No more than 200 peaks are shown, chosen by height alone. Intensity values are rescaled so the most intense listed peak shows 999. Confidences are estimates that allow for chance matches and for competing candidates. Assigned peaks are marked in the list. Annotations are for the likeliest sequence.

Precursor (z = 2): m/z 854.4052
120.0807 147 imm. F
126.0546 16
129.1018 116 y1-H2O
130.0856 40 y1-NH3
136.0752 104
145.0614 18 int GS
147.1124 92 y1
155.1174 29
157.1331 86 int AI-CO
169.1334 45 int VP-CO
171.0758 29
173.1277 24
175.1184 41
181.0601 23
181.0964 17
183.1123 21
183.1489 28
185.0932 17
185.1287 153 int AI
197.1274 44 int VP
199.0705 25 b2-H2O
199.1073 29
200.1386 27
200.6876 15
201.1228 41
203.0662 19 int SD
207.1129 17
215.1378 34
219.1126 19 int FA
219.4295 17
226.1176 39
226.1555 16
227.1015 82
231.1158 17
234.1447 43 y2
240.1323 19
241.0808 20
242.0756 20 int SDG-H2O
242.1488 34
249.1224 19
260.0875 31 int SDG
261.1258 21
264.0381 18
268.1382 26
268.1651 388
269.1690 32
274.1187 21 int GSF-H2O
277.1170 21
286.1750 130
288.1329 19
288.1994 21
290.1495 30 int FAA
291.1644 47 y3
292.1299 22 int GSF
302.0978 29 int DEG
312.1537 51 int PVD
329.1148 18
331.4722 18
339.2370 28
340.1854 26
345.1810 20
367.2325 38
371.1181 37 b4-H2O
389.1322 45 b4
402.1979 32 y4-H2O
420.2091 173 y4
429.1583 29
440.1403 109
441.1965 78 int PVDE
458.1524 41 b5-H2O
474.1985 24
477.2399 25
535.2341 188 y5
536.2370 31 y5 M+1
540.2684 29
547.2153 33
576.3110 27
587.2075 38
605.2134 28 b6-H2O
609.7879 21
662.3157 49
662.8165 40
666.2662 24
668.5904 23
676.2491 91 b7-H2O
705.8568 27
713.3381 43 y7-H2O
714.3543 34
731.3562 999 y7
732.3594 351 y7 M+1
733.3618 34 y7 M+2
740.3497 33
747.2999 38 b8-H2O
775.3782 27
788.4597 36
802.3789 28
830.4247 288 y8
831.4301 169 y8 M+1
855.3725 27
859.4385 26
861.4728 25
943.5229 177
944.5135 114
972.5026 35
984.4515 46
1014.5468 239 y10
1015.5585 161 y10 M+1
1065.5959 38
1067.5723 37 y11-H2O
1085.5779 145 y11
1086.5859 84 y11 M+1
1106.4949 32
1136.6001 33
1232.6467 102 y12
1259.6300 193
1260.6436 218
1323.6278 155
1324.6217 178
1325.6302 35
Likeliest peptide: ESDGSFAAIVPVDEGSK (0.99)
Molecular formula: C73H114N18O29
Theoretical neutral mass: 1706.7999 Da
Precursor error: -2.4 ppm
Observed mass: 1706.796 Da

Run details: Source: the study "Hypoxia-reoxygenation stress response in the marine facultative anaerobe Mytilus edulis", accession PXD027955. Taxon: Mytilus edulis. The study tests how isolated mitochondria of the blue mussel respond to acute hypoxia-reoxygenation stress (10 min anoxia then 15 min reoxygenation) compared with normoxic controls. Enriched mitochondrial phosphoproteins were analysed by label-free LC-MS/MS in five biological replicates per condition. Recorded for this sample: material: digestive gland mitochondria; extract: phosphoprotein enrichment; treatment: normoxic control. Proteins were digested with trypsin. MS/MS acquired on Q Exactive.